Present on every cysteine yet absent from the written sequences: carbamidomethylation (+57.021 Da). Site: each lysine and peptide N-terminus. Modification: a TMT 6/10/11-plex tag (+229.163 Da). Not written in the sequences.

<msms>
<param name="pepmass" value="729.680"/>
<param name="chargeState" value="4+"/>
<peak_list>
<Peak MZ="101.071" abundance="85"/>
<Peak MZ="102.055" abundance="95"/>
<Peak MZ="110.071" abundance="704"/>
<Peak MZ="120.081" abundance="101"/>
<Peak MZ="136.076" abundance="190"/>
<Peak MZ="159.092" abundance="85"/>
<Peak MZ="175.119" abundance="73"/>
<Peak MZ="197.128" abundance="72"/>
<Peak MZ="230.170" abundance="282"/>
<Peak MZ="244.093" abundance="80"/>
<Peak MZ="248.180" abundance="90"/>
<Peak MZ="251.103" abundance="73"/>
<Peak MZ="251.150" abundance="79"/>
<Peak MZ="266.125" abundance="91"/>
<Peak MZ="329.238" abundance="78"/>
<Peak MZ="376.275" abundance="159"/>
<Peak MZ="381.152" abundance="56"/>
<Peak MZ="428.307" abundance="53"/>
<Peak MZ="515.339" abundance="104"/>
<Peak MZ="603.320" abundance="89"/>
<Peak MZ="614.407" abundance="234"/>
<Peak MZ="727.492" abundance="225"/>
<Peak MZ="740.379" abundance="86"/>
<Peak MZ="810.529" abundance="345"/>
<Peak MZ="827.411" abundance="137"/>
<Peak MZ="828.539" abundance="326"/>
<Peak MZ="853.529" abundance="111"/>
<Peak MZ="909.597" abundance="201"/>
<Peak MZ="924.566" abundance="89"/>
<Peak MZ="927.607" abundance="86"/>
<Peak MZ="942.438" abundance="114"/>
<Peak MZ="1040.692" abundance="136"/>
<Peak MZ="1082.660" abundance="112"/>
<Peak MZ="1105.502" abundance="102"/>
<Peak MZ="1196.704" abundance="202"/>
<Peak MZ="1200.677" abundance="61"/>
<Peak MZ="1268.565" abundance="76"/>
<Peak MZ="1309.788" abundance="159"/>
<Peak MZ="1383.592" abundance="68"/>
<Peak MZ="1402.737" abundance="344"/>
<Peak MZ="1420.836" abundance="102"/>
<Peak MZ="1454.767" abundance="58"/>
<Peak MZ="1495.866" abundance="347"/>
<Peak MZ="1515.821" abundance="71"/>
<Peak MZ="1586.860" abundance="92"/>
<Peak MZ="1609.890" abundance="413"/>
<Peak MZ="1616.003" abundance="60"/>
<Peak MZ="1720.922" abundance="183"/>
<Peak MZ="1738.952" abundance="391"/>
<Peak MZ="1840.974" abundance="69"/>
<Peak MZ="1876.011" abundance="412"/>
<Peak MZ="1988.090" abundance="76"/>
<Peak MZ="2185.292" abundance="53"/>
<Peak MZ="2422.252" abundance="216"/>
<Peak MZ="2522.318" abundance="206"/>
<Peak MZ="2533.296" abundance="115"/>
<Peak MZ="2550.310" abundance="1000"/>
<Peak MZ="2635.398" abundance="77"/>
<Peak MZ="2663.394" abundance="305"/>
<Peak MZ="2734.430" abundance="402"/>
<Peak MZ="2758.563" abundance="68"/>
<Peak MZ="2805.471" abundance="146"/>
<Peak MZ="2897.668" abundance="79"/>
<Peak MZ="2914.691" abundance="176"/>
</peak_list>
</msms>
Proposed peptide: VVSVLTVLHQDWLNGKEYK - 0.99
Molecular formula: C127[13C]12H222N29[15N]3O35; Monoisotopic mass: 2914.6889 Da; Backbone bonds with an ion: 14 of 18; Precursor neutral mass: 2914.691 Da
Assigned peaks:
immonium Q	101.07
immonium E	102.06
immonium H	110.07
immonium Y	136.08
immonium W	159.09
intact tag	230.17
QD internal	244.09
LH internal	251.15
HQ internal	266.13
b1	329.24
y1	376.28
HQD internal	381.15
b2	428.31
b3	515.34
b4	614.41
b5	727.49
b6-H2O	810.53
b6	828.54
b7-H2O	909.60
b7	927.61
b8	1040.69
y5	1082.66
y6	1196.70
y7	1309.79
b11	1420.84
y8	1495.87
y10	1738.95
y11	1876.01

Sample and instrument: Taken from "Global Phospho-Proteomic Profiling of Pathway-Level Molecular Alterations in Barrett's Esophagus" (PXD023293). Sample origin: Homo sapiens. Conditions of this sample: material: esophageal biopsy; multiplexed: Barrett's esophagus, paired adjacent normal and non-Barrett's control biopsies. The proteins had been digested by trypsin. Instrument for these spectra: Q Exactive HF-X. The software merged each recognised isotope cluster into one peak at charge 1.